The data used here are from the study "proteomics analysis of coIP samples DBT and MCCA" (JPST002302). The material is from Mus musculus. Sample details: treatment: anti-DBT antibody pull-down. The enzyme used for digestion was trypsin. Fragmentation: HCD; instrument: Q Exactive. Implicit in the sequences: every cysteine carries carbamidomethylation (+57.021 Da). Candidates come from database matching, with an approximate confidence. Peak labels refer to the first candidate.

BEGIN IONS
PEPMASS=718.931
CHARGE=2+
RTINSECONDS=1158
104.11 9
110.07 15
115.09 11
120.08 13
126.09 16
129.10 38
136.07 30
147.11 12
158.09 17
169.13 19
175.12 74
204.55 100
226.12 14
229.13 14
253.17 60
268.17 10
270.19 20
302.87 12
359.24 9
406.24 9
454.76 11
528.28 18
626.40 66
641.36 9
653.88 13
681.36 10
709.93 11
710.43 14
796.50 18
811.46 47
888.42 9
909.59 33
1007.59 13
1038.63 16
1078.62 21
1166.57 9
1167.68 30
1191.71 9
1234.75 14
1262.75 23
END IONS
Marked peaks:
175.12 y1
359.24 y3
626.40 y6
796.50 y7
909.59 y8
1038.63 y9
1167.68 y10
270.19 b2
528.28 b4
641.36 b5
811.46 b6
406.24 b6^2+
454.76 b7^2+
1007.59 b8
1078.62 b9
1191.71 b10
1262.75 b11
158.09 y1-NH3
229.13 y2-NH3
653.88 y11-NH3^2+
253.17 b2-NH3
1234.75 a11
709.93 precursor-H2O^2+
268.17 int. K(+42.01)P
126.09 imm. K(ac)-NH3
710.43 precursor-H2O^2+ isotope
Likeliest peptide: LREELK(+42.01)PVALAR - high
Modifications: acetylation on K6
Elemental formula: C64H113N19O18
Bonds covered: 10 of 11
Protein: Lipoamide acyltransferase component of branched-chain alpha-keto acid dehydrogenase complex, mitochondrial (Dbt, P53395)
Observed mass: 1435.847 Da
Residues the ladder does not order: L1-R2